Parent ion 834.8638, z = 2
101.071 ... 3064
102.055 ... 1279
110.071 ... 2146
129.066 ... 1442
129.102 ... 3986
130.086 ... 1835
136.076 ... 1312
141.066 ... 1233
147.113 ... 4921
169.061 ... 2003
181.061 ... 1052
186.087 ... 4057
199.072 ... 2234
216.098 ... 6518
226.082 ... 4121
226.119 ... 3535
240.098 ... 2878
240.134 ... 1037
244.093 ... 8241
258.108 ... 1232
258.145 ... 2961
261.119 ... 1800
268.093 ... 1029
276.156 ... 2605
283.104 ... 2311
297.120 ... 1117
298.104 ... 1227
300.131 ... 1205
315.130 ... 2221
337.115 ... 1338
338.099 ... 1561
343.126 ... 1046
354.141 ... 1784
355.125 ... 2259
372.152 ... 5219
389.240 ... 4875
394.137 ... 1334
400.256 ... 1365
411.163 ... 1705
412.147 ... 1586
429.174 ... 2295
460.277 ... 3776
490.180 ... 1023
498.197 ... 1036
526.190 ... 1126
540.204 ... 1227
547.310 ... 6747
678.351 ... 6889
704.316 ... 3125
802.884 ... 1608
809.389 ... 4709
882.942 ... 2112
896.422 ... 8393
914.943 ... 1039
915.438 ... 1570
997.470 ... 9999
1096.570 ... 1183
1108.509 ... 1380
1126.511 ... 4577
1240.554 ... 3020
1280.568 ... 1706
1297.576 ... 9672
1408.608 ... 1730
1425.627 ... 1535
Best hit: NEQGNETSMMSALEK
Probability correct: 99%
Molecular formula: C65H109N19O28S2
Calculated monoisotopic mass: 1667.7131 Da
Mass error: -0.0 ppm
Bonds covered: 13 of 14
Order taken from the database: N1-E2
Peak identities:
* 101.071 = immonium Q
* 102.055 = immonium E
* 129.102 = y1-H2O
* 130.086 = y1-NH3
* 147.113 = y1
* 186.087 = QG internal
* 216.098 = a2
* 226.082 = b2-H2O
* 240.098 = EQ-H2O internal
* 244.093 = b2
* 258.108 = EQ internal
* 258.145 = y2-H2O
* 276.156 = y2
* 297.120 = EQG-H2O internal
* 300.131 = QGN internal
* 315.130 = EQG internal
* 354.141 = b3-H2O
* 355.125 = b3-NH3
* 372.152 = b3
* 389.240 = y3
* 411.163 = b4-H2O
* 412.147 = b4-NH3
* 429.174 = b4
* 460.277 = y4
* 526.190 = b5-NH3
* 547.310 = y5
* 678.351 = y6
* 704.316 = y13-H2O^2
* 809.389 = y7
* 896.422 = y8
* 997.470 = y9
* 1108.509 = y10-H2O
* 1126.511 = y10
* 1240.554 = y11
* 1297.576 = y12
* 1408.608 = y13-NH3
* 1425.627 = y13

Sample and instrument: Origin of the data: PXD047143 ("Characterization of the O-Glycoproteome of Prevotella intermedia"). Sample species: Prevotella intermedia ATCC 25611 = DSM 20706. The sample: strain: ATCC 25611. Proteins were subjected to digestion with trypsin. Instrument of acquisition: Orbitrap Fusion Lumos.